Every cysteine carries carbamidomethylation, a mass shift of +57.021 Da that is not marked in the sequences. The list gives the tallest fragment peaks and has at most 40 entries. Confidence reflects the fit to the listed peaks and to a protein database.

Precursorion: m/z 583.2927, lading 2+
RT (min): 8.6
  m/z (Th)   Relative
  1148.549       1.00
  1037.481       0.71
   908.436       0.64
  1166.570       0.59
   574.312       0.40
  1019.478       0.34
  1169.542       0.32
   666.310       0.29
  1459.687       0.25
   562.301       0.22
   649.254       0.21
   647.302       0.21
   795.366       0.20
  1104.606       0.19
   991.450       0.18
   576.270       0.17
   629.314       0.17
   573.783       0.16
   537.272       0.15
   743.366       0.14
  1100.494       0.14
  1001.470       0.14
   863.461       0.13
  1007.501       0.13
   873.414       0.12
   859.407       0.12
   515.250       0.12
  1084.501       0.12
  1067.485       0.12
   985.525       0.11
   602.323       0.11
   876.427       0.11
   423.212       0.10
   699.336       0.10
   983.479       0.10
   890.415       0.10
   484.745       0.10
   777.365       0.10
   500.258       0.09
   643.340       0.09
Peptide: KELEENFEK [confident]
PTMs: none; Chemical formula: C51H80N12O19; Error: +3.9 ppm; Cleavages seen: 8 of 8; Protein's organism: Mus musculus; Stretches of unproven order: none
Assignments: 537.272 [y4]; 629.314 [b5]; 666.310 [y5]; 743.366 [b6]; 795.366 [y6]; 873.414 [b7-NH3]; 890.415 [b7]; 908.436 [y7]; 1001.470 [b8-H2O]; 1019.478 [b8]; 1037.481 [y8]

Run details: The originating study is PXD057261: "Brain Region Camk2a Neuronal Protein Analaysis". Sample organism: Mus musculus. Camk2a+ excitatory neurons in mice were labelled in vivo with a cell-type-specific BONCAT tool (mutant PheRS expressed under Camk2a-Cre), brain regions were dissected, and labelled nascent proteins were enriched and analysed by LC-MS. These runs compare cortex from a BONCAT transgenic mouse with a wild-type background control to identify labelled neuronal proteins. Sample conditions: extract: BONCAT-labelled protein enrichment (DBCO beads). Proteins were digested with trypsin. Run on timsTOF Pro.